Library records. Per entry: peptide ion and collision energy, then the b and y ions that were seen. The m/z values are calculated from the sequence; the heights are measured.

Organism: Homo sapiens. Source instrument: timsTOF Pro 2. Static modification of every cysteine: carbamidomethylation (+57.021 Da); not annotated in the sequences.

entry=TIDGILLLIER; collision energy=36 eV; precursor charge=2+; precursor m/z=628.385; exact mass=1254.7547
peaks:
304.162,80 [y2]
387.187,61 [b4]
500.271,43 [b5]
613.356,72 [b6]
643.414,31 [y5]
756.498,100 [y6]
926.603,59 [y8]
1041.630,69 [y9]

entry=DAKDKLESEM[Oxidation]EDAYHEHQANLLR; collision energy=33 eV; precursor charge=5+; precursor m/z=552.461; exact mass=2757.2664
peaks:
401.287,61 [y3]
430.193,26 [b4]
490.767,87 [y8(2+)]
515.330,71 [y4]
558.288,9 [b5]
559.297,100 [y9(2+)]
586.367,55 [y5]
640.828,84 [y10(2+)]
646.787,53 [b11(2+)]
671.372,54 [b6]
676.347,34 [y11(2+)]
704.301,81 [b12(2+)]
714.426,31 [y6]
733.860,62 [y12(2+)]
798.382,66 [y13(2+)]
800.415,77 [b7]
821.351,85 [b14(2+)]
851.485,83 [y7]
871.899,83 [y14(2+)]
980.527,26 [y8]
1016.490,9 [b9]
1022.931,44 [b17(2+)]
1117.586,63 [y9]

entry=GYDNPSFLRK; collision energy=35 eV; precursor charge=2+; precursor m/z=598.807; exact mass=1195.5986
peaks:
303.214,56 [y2]
336.119,38 [b3]
563.366,84 [y4]
650.398,35 [y5]
747.451,100 [y6]
861.494,39 [y7]
976.521,31 [y8]

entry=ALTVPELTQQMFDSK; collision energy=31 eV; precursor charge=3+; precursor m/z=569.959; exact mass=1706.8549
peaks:
286.176,79 [b3]
496.240,43 [y4]
627.281,68 [y5]
662.316,100 [y11(2+)]
711.850,72 [y12(2+)]
724.424,40 [b7]
755.339,64 [y6]
883.398,23 [y7]
984.445,12 [y8]
1097.530,56 [y9]
1323.625,52 [y11]

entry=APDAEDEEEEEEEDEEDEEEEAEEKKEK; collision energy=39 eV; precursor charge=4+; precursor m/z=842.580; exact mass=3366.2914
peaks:
355.161,60 [b4]
484.204,67 [b5]
532.345,56 [y4]
560.280,7 [y9(2+)]
599.231,45 [b6]
624.801,100 [y10(2+)]
661.388,36 [y5]
689.323,63 [y11(2+)]
728.273,40 [b7]
746.836,32 [y12(2+)]
790.430,37 [y6]
811.357,72 [y13(2+)]
857.316,57 [b8]
861.468,44 [y7]
875.879,43 [y14(2+)]
933.392,61 [y15(2+)]
986.359,53 [b9]
997.913,90 [y16(2+)]
1062.435,53 [y17(2+)]
1115.401,28 [b10]
1126.956,28 [y18(2+)]
1191.477,19 [y19(2+)]
1244.444,62 [b11]
1255.999,45 [y20(2+)]
1502.529,38 [b13]
1600.108,7 [y26(2+)]

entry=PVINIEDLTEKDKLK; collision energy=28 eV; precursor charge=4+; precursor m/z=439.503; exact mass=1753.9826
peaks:
260.197,57 [y2]
310.213,34 [b3]
424.255,66 [b4]
431.256,77 [y7(2+)]
487.798,44 [y8(2+)]
503.319,32 [y4]
537.340,38 [b5]
545.311,100 [y9(2+)]
609.832,66 [y10(2+)]
631.414,51 [y5]
723.396,45 [y12(2+)]
760.456,34 [y6]
861.504,16 [y7]
974.588,24 [y8]
1089.615,38 [y9]

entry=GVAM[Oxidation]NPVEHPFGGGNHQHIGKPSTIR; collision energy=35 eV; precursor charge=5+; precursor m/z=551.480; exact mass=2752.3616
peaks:
436.272,61 [y8(2+)]
476.283,37 [y4]
504.801,44 [y9(2+)]
573.336,23 [y5]
598.282,47 [b11(2+)]
683.814,63 [b14(2+)]
701.430,9 [y6]
758.452,100 [y7]
779.914,47 [y15(2+)]
871.536,43 [y8]
901.974,31 [y17(2+)]
998.466,54 [b19(2+)]
1008.595,19 [y9]
1136.653,5 [y10]

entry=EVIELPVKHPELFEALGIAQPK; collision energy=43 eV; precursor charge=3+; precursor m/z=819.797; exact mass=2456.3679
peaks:
229.118,49 [b2]
244.166,54 [y2]
342.202,60 [b3]
372.224,50 [y3]
443.261,41 [y4]
471.245,82 [b4]
523.306,26 [b9(2+)]
537.303,34 [y10(2+)]
556.345,34 [y5]
584.329,14 [b5]
593.845,41 [y11(2+)]
613.367,96 [y6]
636.353,39 [b11(2+)]
681.382,29 [b6]
692.895,45 [b12(2+)]
706.893,79 [y13(2+)]
726.451,38 [y7]
766.430,35 [b13(2+)]
775.422,35 [y14(2+)]
797.488,68 [y8]
830.951,32 [b14(2+)]
866.469,68 [b15(2+)]
889.004,52 [y16(2+)]
908.545,29 [b8]
923.011,49 [b16(2+)]
926.531,42 [y9]
937.530,100 [y17(2+)]
951.522,43 [b17(2+)]
994.072,27 [y18(2+)]
1008.064,51 [b18(2+)]
1043.583,67 [b19(2+)]
1045.604,14 [b9]
1058.594,45 [y19(2+)]
1073.599,56 [y10]
1107.612,46 [b20(2+)]
1115.136,41 [y20(2+)]
1142.657,22 [b10]
1164.670,31 [y21(2+)]
1186.683,29 [y11]
1315.726,33 [y12]
1412.778,21 [y13]
1549.837,29 [y14]

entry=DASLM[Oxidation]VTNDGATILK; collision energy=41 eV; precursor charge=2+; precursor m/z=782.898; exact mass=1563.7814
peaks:
260.197,47 [y2]
274.103,68 [b3]
373.281,100 [y3]
387.187,26 [b4]
474.329,53 [y4]
534.223,33 [b5]
602.387,50 [y6]
633.291,27 [b6]
717.414,91 [y7]
734.339,45 [b7]
831.457,78 [y8]
932.505,73 [y9]
1031.573,91 [y10]
1178.609,50 [y11]
1192.515,70 [b12]
1291.693,47 [y12]

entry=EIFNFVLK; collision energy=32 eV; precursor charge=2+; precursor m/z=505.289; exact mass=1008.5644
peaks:
243.134,59 [b2]
359.265,56 [y3]
506.334,72 [y4]
620.377,67 [y5]
767.445,100 [y6]